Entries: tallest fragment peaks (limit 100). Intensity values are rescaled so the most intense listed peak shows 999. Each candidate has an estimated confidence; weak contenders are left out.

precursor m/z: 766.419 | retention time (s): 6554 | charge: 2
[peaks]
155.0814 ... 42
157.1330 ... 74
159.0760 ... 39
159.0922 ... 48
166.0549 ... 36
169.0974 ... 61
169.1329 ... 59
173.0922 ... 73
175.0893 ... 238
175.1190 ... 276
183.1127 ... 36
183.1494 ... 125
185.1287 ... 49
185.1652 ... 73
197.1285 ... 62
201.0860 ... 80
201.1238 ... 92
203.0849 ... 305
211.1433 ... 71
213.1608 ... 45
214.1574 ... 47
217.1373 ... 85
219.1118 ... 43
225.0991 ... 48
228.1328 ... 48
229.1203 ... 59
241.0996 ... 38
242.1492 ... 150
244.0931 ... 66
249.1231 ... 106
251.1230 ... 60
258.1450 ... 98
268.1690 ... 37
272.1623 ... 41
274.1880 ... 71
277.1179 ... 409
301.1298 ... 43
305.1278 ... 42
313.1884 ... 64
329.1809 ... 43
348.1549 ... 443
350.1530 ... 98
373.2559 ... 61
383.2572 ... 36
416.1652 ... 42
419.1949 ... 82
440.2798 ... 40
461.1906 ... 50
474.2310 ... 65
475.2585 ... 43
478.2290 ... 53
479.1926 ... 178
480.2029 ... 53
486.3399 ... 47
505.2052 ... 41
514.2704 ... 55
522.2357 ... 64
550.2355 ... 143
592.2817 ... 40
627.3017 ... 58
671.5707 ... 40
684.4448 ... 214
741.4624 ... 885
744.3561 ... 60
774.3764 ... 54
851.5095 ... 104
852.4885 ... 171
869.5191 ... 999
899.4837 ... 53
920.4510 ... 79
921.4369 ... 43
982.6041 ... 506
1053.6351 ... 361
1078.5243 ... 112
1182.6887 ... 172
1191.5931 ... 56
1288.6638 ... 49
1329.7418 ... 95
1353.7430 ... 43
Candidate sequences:
  AMFEAIQGPTLVVR, 99%
Modified residues: none; Elemental formula: C69H114N18O19S; Calculated monoisotopic mass: 1530.8228 Da; Explained intensity: 72%; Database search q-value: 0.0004; Protein's organism: Cupriavidus metallidurans; Specificity: one end was not made by the enzyme; Stretches of unproven order: A1-M2, P9-T10
Annotated peaks: 155.0814 internal-GP, 157.1330 internal-AI-CO, 173.0922 internal-EA-CO, 175.0893 a2, 175.1190 y1, 185.1287 internal-AI, 185.1652 internal-LV-CO, 201.0860 internal-EA, 203.0849 b2, 213.1608 internal-LV, 242.1492 internal-IQ, 249.1231 internal-FE-CO, 274.1880 y2, 277.1179 internal-FE, 313.1884 internal-AIQ, 348.1549 internal-FEA, 350.1530 b3, 373.2559 y3, 461.1906 b4-H2O, 479.1926 b4, 486.3399 y4, 522.2357 a5, 550.2355 b5, 684.4448 y6, 741.4624 y7, 851.5095 y8-H2O, 852.4885 y8-NH3, 869.5191 y8, 982.6041 y9, 1053.6351 y10, 1182.6887 y11, 1329.7418 y12

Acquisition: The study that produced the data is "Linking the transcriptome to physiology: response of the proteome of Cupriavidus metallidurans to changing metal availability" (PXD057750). Sample: Cupriavidus metallidurans CH34. Recorded for this sample: medium: Tris-buffered mineral salt medium with sodium gluconate. Proteolysis: trypsin. The peptide ions were fragmented by HCD; the mass spectrometer was Orbitrap Exploris 480.